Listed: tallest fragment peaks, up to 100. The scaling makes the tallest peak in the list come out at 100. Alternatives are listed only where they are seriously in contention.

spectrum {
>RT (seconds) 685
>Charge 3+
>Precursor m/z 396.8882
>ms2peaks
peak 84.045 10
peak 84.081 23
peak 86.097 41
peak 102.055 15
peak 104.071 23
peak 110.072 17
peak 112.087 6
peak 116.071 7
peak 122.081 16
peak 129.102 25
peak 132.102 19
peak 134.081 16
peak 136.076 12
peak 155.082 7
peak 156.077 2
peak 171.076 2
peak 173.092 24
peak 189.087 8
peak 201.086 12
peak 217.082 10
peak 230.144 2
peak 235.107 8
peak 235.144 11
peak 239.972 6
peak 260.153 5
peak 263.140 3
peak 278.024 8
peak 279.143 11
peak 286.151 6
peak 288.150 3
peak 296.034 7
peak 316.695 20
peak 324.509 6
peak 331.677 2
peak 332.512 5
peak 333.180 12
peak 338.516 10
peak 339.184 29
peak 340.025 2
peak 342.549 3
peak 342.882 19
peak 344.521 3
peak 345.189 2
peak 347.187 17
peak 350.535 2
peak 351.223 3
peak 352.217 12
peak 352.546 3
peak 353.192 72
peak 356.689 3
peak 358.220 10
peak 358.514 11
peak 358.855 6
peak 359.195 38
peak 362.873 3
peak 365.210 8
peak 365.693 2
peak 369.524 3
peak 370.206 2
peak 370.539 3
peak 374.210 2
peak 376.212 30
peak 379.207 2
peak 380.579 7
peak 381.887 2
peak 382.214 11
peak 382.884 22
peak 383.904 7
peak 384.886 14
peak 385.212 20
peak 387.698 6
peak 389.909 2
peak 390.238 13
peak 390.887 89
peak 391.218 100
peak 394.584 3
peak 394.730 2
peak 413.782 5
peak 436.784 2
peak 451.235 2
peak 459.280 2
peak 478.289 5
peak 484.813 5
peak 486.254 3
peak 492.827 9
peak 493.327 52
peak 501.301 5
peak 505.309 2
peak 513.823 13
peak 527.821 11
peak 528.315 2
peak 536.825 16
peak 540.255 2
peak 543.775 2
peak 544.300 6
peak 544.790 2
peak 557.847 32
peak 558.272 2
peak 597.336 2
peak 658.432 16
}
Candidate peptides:
1) RERDTSRRL: 90%
Mods: none | Mass error: -4.7 ppm | Explained intensity: 27% | Backbone bonds with an ion: 5 of 8 | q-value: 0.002 | Taxon: Homo sapiens | Residues whose order the peaks leave open: R1-E2, T5-R7
Marked peaks:
* 84.045 = imm. E-H2O
* 86.097 = imm. L/I
* 102.055 = imm. E
* 112.087 = imm. R-NH3
* 132.102 = y1
* 279.143 = b4²⁺
* 286.151 = b2
* 316.695 = y5²⁺
* 345.189 = internal-TSR
* 365.693 = y6-NH3²⁺
* 374.210 = y6²⁺
* 390.887 = prec-H2O³⁺
* 391.218 = prec-NH3³⁺
* 451.235 = b7²⁺
* 540.255 = b4-NH3

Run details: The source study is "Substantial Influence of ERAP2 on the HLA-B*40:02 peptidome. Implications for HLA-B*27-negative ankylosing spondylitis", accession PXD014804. The origin of the sample is Homo sapiens. Experimental condition: strain: HMy2.C1R transfected with HLA-B*40:02; material: B lymphoblastoid cells; extract: HLA class I-bound peptides (W6/32 immunoaffinity, acid elution). The spectra come from peptides that were not subjected to protease digestion. Instrument = Q Exactive; fragmentation = HCD.